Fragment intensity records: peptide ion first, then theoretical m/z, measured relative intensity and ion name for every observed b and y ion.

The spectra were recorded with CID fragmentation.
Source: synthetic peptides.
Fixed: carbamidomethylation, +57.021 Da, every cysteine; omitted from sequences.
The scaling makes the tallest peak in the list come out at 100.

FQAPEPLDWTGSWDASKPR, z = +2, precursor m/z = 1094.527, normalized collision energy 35
400.27 = 2 <y3>; 487.30 = 5 <y4>; 558.34 = 23 <y5>; 673.36 = 7 <y6>; 703.33 = 4 <y12(2+)>; 808.40 = 70 <y14(2+)>; 859.44 = 9 <y7>; 898.43 = 5 <b8>;
921.44 = 100 <y16(2+)>; 946.47 = 5 <y8>; 956.96 = 96 <y17(2+)>; 1003.50 = 25 <y9>; 1020.99 = 2 <y18(2+)>; 1084.51 = 4 <b9>; 1104.54 = 25 <y10>; 1185.56 = 4 <b10>;
1242.58 = 2 <b11>; 1290.62 = 23 <y11>; 1405.65 = 11 <y12>; 1615.79 = 23 <y14>; 1630.72 = 9 <b14>; 1841.88 = 2 <y16>; 1916.88 = 5 <b17>

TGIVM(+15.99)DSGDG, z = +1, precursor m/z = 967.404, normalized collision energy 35
371.23 = 3 <b4>; 450.15 = 2 <y5>; 518.26 = 10 <b5>; 597.18 = 38 <y6>; 633.29 = 27 <b6>; 696.25 = 30 <y7>; 720.32 = 20 <b7>; 777.34 = 10 <b8>;
809.33 = 5 <y8>; 866.36 = 1 <y9>; 892.37 = 100 <b9>

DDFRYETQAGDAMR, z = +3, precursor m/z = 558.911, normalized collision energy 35
175.12 = 19 <y1>; 231.06 = 7 <b2>; 246.62 = 4 <y4(2+)>; 275.13 = 2 <y5(2+)>; 306.16 = 5 <y2>; 310.64 = 7 <y6(2+)>; 349.15 = 2 <b5(2+)>; 374.67 = 17 <y7(2+)>;
377.20 = 14 <y3>; 378.13 = 4 <b3>; 413.67 = 14 <b6(2+)>; 425.20 = 25 <y8(2+)>; 464.20 = 29 <b7(2+)>; 489.72 = 23 <y9(2+)>; 492.22 = 24 <y4>; 528.23 = 100 <b8(2+)>;
534.23 = 8 <b4>; 549.24 = 89 <y5>; 563.74 = 23 <b9(2+)>; 571.25 = 6 <y10(2+)>; 592.25 = 30 <b10(2+)>; 620.28 = 90 <y6>; 649.30 = 16 <y11(2+)>; 685.29 = 19 <b12(2+)>;
697.29 = 7 <b5>; 722.84 = 16 <y12(2+)>; 748.34 = 17 <y7>; 750.81 = 9 <b13(2+)>; 780.35 = 1 <y13(2+)>; 826.34 = 23 <b6>; 849.39 = 5 <y8>; 927.38 = 16 <b7>;
1055.44 = 6 <b8>

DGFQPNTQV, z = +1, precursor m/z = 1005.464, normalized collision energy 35
347.19 = 2 <y3>; 448.18 = 2 <b4>; 558.29 = 100 <y5>; 659.28 = 5 <b6>; 686.35 = 9 <y6>; 760.33 = 14 <b7>; 833.42 = 2 <y7>; 888.38 = 32 <b8>;
890.44 = 1 <y8>

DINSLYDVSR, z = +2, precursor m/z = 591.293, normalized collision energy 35
175.12 = 2 <y1>; 229.12 = 8 <b2>; 262.15 = 9 <y2>; 343.16 = 6 <b3>; 361.22 = 4 <y3>; 430.19 = 10 <b4>; 476.25 = 21 <y4>; 477.24 = 18 <y8(2+)>;
533.78 = 1 <y9(2+)>; 543.28 = 30 <b5>; 639.31 = 100 <y5>; 706.34 = 12 <b6>; 752.39 = 19 <y6>; 821.37 = 3 <b7>; 839.43 = 21 <y7>; 920.44 = 9 <b8>;
953.47 = 38 <y8>; 1007.47 = 4 <b9>

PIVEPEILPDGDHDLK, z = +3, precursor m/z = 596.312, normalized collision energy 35
211.14 = 6 <b2>; 256.64 = 1 <y4(2+)>; 260.20 = 16 <y2>; 310.21 = 3 <b3>; 314.16 = 1 <y5(2+)>; 342.67 = 4 <y6(2+)>; 375.22 = 4 <y3>; 400.18 = 1 <y7(2+)>;
439.26 = 21 <b4>; 448.71 = 100 <y8(2+)>; 505.25 = 17 <y9(2+)>; 512.28 = 8 <y4>; 536.31 = 3 <b5>; 561.79 = 8 <y10(2+)>; 626.31 = 3 <y11(2+)>; 627.31 = 5 <y5>;
665.35 = 29 <b6>; 674.84 = 53 <y12(2+)>; 684.33 = 13 <y6>; 706.86 = 7 <b13(2+)>; 739.36 = 13 <y13(2+)>; 764.37 = 51 <b14(2+)>; 778.43 = 71 <b7>; 788.90 = 79 <y14(2+)>;
799.36 = 8 <y7>; 820.91 = 10 <b15(2+)>; 845.44 = 11 <y15(2+)>; 891.52 = 36 <b8>; 896.41 = 93 <y8>; 1009.49 = 6 <y9>; 1103.60 = 1 <b10>

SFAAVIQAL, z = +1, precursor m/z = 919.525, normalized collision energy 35
306.14 = 1 <b3>; 331.20 = 2 <y3>; 377.18 = 3 <b4>; 444.28 = 9 <y4>; 476.25 = 18 <b5>; 543.35 = 1 <y5>; 589.33 = 28 <b6>; 614.39 = 2 <y6>;
685.42 = 3 <y7>; 717.39 = 21 <b7>; 788.43 = 100 <b8>

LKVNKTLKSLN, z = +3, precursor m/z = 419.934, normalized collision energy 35
133.06 = 8 <y1>; 171.13 = 1 <b3(2+)>; 231.14 = 1 <y4(2+)>; 242.19 = 15 <b2>; 246.14 = 4 <y2>; 287.68 = 3 <y5(2+)>; 292.20 = 12 <b5(2+)>; 333.18 = 23 <y3>;
338.21 = 17 <y6(2+)>; 341.25 = 9 <b3>; 342.72 = 13 <b6(2+)>; 399.27 = 27 <b7(2+)>; 402.25 = 32 <y7(2+)>; 455.30 = 5 <b4>; 459.27 = 8 <y8(2+)>; 461.27 = 21 <y4>;
463.31 = 5 <b8(2+)>; 506.83 = 12 <b9(2+)>; 508.81 = 100 <y9(2+)>; 563.37 = 63 <b10(2+)>; 572.86 = 38 <y10(2+)>; 574.36 = 27 <y5>; 583.39 = 46 <b5>; 675.40 = 14 <y6>;
684.44 = 3 <b6>; 803.50 = 1 <y7>

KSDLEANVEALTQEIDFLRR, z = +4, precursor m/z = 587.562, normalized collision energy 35
296.19 = 3 <y4(2+)>; 322.67 = 2 <b6(2+)>; 353.70 = 2 <y5(2+)>; 359.53 = 1 <y8(3+)>; 379.69 = 6 <b7(2+)>; 393.22 = 2 <y9(3+)>; 410.25 = 3 <y6(2+)>; 429.22 = 21 <b8(2+)>;
430.91 = 6 <y10(3+)>; 444.30 = 4 <y3>; 454.59 = 3 <y11(3+)>; 474.77 = 4 <y7(2+)>; 493.74 = 14 <b9(2+)>; 497.60 = 6 <y12(3+)>; 529.26 = 14 <b10(2+)>; 530.63 = 19 <y13(3+)>;
538.80 = 10 <y8(2+)>; 568.64 = 9 <y14(3+)>; 573.29 = 10 <b5>; 636.33 = 6 <b12(2+)>; 644.33 = 8 <b6>; 645.86 = 37 <y10(2+)>; 673.03 = 4 <y17(3+)>; 681.38 = 84 <y11(2+)>;
740.38 = 1 <y19(3+)>; 745.90 = 100 <y12(2+)>; 758.37 = 33 <b7>; 795.44 = 15 <y13(2+)>; 852.46 = 3 <y14(2+)>; 857.44 = 13 <b8>; 986.48 = 2 <b9>; 1057.52 = 3 <b10>

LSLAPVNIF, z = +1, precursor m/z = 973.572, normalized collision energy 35
393.21 = 2 <y3>; 482.30 = 3 <b5>; 492.28 = 2 <y4>; 581.37 = 4 <b6>; 589.33 = 100 <y5>; 660.37 = 30 <y6>; 695.41 = 10 <b7>; 773.46 = 15 <y7>;
808.49 = 69 <b8>

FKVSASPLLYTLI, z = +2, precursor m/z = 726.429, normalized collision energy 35
245.19 = 12 <y2>; 276.17 = 13 <b2>; 346.23 = 9 <y3>; 375.24 = 6 <b3>; 415.74 = 1 <b8(2+)>; 462.27 = 6 <b4>; 472.28 = 4 <b9(2+)>; 509.30 = 31 <y4>;
533.31 = 27 <b5>; 553.82 = 8 <b10(2+)>; 604.34 = 35 <b11(2+)>; 620.34 = 62 <b6>; 622.38 = 16 <y5>; 652.89 = 53 <y12(2+)>; 660.88 = 55 <b12(2+)>; 717.39 = 100 <b7>;
735.47 = 4 <y6>; 830.48 = 32 <b8>; 832.52 = 45 <y7>; 919.55 = 26 <y8>; 943.56 = 86 <b9>; 990.59 = 3 <y9>; 1077.62 = 6 <y10>; 1106.62 = 53 <b10>;
1176.69 = 25 <y11>; 1207.67 = 39 <b11>; 1304.78 = 6 <y12>; 1320.76 = 4 <b12>

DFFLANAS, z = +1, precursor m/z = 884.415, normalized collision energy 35
410.17 = 4 <b3>; 475.25 = 3 <y5>; 523.26 = 7 <b4>; 594.29 = 16 <b5>; 622.32 = 5 <y6>; 708.34 = 14 <b6>; 769.39 = 3 <y7>; 779.37 = 100 <b7>